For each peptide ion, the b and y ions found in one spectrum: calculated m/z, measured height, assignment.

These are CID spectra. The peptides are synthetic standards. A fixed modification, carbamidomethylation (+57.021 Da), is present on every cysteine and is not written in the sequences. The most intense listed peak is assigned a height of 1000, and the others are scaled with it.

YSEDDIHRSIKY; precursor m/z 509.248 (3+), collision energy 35
182.08; 40 [y(1)]
212.13; 1 [y(3)++]
251.10; 148 [b(2)]
310.18; 28 [y(2)]
333.70; 33 [y(5)++]
380.15; 12 [b(3)]
402.23; 54 [y(6)++]
423.26; 7 [y(3)]
430.67; 7 [b(7)++]
458.77; 177 [y(7)++]
495.17; 28 [b(4)]
516.29; 28 [y(8)++]
552.24; 5 [b(9)++]
573.80; 277 [y(9)++]
608.78; 39 [b(10)++]
610.20; 50 [b(5)]
638.32; 850 [y(10)++]
666.39; 16 [y(5)]
672.83; 284 [b(11)++]
681.84; 1000 [y(11)++]
723.28; 7 [b(6)]
803.45; 9 [y(6)]
860.34; 5 [b(7)]
916.54; 4 [y(7)]
1016.44; 2 [b(8)]
1031.56; 1 [y(8)]
1103.48; 1 [b(9)]
1146.59; 1 [y(9)]
1216.56; 5 [b(10)]

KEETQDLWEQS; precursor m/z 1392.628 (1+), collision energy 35
387.19; 6 [b(3)]
488.24; 70 [b(4)]
549.23; 53 [y(4)]
616.29; 286 [b(5)]
662.31; 42 [y(5)]
731.32; 1000 [b(6)]
777.34; 14 [y(6)]
844.40; 743 [b(7)]
905.40; 43 [y(7)]
1006.45; 64 [y(8)]
1030.48; 851 [b(8)]
1135.49; 28 [y(9)]
1159.53; 714 [b(9)]
1264.53; 37 [y(10)]
1287.59; 306 [b(10)]

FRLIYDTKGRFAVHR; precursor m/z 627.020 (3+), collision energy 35
175.12; 5 [y(1)]
209.13; 17 [b(3)++]
304.18; 38 [b(2)]
312.18; 20 [y(2)]
315.18; 5 [y(5)++]
393.23; 12 [y(6)++]
411.25; 19 [y(3)]
417.26; 10 [b(3)]
421.74; 29 [y(7)++]
455.25; 7 [b(7)++]
482.28; 33 [y(4)]
485.79; 29 [y(8)++]
519.29; 34 [b(8)++]
530.34; 25 [b(4)]
536.31; 1000 [y(9)++]
547.80; 21 [b(9)++]
593.83; 57 [y(10)++]
629.35; 11 [y(5)]
675.36; 99 [y(11)++]
693.41; 24 [b(5)]
699.39; 16 [b(11)++]
731.90; 129 [y(12)++]
734.91; 28 [b(12)++]
784.44; 84 [b(13)++]
785.45; 24 [y(6)]
788.44; 338 [y(13)++]
808.44; 837 [b(6)]
842.47; 16 [y(7)]
852.97; 745 [b(14)++]
866.49; 10 [y(14)++]
909.48; 19 [b(7)]
970.57; 1 [y(8)]
1037.58; 18 [b(8)]
1071.62; 1 [y(9)]
1094.60; 4 [b(9)]
1468.81; 1 [b(12)]

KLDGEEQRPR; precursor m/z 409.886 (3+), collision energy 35
136.59; 8 [y(2)++]
175.12; 35 [y(1)]
179.11; 10 [b(3)++]
242.19; 19 [b(2)]
272.14; 49 [b(5)++]
272.17; 49 [y(2)]
278.67; 514 [y(4)++]
336.66; 24 [b(6)++]
343.19; 122 [y(5)++]
357.21; 50 [b(3)]
400.69; 325 [b(7)++]
436.22; 412 [y(7)++]
478.74; 95 [b(8)++]
493.74; 765 [y(8)++]
527.27; 58 [b(9)++]
543.28; 24 [b(5)]
550.28; 1000 [y(9)++]
672.32; 67 [b(6)]

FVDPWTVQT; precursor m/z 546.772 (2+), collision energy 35
247.14; 261 [b(2)]
248.12; 428 [y(2)]
347.19; 413 [y(3)]
362.17; 421 [b(3)]
448.24; 406 [y(4)]
459.22; 141 [b(4)]
634.32; 37 [y(5)]
645.30; 541 [b(5)]
731.37; 234 [y(6)]
746.35; 746 [b(6)]
845.42; 1000 [b(7)]
846.40; 444 [y(7)]
945.47; 4 [y(8)]
973.48; 673 [b(8)]

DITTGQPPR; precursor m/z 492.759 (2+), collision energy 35
175.12; 15 [y(1)]
229.12; 310 [b(2)]
272.17; 21 [y(2)]
328.18; 3 [y(6)++]
330.17; 208 [b(3)]
369.22; 1000 [y(3)]
378.70; 552 [y(7)++]
431.21; 79 [b(4)]
435.25; 10 [y(8)++]
488.24; 1 [b(5)]
497.28; 8 [y(4)]
554.30; 406 [y(5)]
616.29; 568 [b(6)]
655.35; 376 [y(6)]
713.35; 12 [b(7)]
756.40; 963 [y(7)]
810.40; 7 [b(8)]

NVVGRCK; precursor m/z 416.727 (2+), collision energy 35
147.11; 5 [y(1)]
214.12; 253 [b(2)]
260.64; 5 [y(4)++]
307.14; 15 [y(2)]
310.17; 299 [y(5)++]
313.19; 113 [b(3)]
343.67; 2 [b(6)++]
359.71; 132 [y(6)++]
370.21; 4 [b(4)]
463.24; 9 [y(3)]
520.27; 392 [y(4)]
526.31; 16 [b(5)]
619.33; 1000 [y(5)]
686.34; 20 [b(6)]
718.40; 8 [y(6)]

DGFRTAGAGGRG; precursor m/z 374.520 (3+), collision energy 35
145.08; 41 [y(3)++]
173.06; 134 [b(2)]
173.60; 134 [y(4)++]
209.11; 137 [y(5)++]
232.14; 4 [y(2)]
237.62; 242 [y(6)++]
238.62; 7 [b(4)++]
273.14; 33 [y(7)++]
289.14; 127 [b(5)++]
289.16; 127 [y(3)]
320.12; 39 [b(3)]
323.67; 21 [y(8)++]
324.66; 315 [b(6)++]
346.18; 1000 [y(4)]
353.17; 87 [b(7)++]
388.69; 325 [b(8)++]
401.72; 316 [y(9)++]
417.20; 204 [b(9)++]
417.22; 204 [y(5)]
445.71; 3 [b(10)++]
474.24; 517 [y(6)]
475.25; 687 [y(10)++]
476.23; 96 [b(4)]
503.76; 45 [y(11)++]
523.76; 9 [b(11)++]
545.28; 35 [y(7)]
577.27; 18 [b(5)]
646.33; 5 [y(8)]
648.31; 136 [b(6)]
705.33; 55 [b(7)]
776.37; 10 [b(8)]

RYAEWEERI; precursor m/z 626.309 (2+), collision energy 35
288.20; 201 [y(2)]
320.17; 28 [b(2)]
353.67; 7 [b(5)++]
391.21; 34 [b(3)]
417.25; 759 [y(3)]
418.19; 97 [b(6)++]
466.73; 4 [y(7)++]
482.71; 17 [b(7)++]
520.25; 360 [b(4)]
546.29; 58 [y(4)]
548.26; 42 [y(8)++]
560.76; 485 [b(8)++]
706.33; 141 [b(5)]
732.37; 259 [y(5)]
835.37; 1000 [b(6)]
861.41; 34 [y(6)]
932.45; 73 [y(7)]
964.42; 283 [b(7)]
1095.51; 130 [y(8)]